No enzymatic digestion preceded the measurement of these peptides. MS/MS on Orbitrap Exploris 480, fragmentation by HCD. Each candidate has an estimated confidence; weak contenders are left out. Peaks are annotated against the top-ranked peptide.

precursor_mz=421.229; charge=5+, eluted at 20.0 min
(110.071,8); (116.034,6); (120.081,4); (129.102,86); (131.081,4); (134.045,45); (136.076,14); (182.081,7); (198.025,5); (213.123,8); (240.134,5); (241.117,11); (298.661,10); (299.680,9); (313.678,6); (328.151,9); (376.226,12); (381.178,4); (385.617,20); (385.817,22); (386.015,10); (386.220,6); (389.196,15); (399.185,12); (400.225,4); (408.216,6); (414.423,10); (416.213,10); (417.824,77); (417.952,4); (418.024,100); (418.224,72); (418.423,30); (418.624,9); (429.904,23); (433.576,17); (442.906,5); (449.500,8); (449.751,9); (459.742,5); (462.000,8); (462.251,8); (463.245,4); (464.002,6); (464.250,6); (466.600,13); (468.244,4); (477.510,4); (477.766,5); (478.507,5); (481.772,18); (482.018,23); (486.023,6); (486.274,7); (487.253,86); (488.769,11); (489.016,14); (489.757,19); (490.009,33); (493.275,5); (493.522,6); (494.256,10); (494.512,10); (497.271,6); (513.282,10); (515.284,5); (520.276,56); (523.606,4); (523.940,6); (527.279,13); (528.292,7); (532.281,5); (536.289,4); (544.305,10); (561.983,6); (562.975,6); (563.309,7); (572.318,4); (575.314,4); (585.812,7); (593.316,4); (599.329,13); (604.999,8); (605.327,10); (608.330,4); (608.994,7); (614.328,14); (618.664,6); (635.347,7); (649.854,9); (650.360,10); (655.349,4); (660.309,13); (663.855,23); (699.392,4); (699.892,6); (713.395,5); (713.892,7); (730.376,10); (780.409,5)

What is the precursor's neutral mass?
Computed: 2101.109 Da. Method: (m/z − 1.00728) × 5.

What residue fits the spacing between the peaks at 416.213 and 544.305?
The match is lysine (K): gap 128.092, residue mass 128.095.

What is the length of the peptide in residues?
19 residues long.

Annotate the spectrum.
134.05 y1; 418.22 y4; 429.90 y11³⁺; 468.24 y12³⁺; 730.38 y13²⁺; 487.25 y13³⁺; 520.28 y14³⁺; 562.98 y15³⁺; 416.21 b4; 544.31 b5; 408.22 b8²⁺; 649.85 b12²⁺; 605.00 b16³⁺; 116.03 y1-H2O; 400.23 y4-H2O; 536.29 y9-NH3²⁺; 635.35 y11-H2O²⁺; 240.13 b2-H2O; 241.12 b2-NH3; 328.15 b3-NH3; 399.19 b4-NH3; 527.28 b5-NH3; 313.68 b6-NH3²⁺; 463.25 b9-H2O²⁺; 417.82 precursor-NH3⁵⁺; 418.02 precursor-NH3⁵⁺ M+1; 563.31 y15³⁺ M+1; 650.36 b12²⁺ M+1

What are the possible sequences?
KESAKVGDQAQRRVMKGVD
How sure: 99%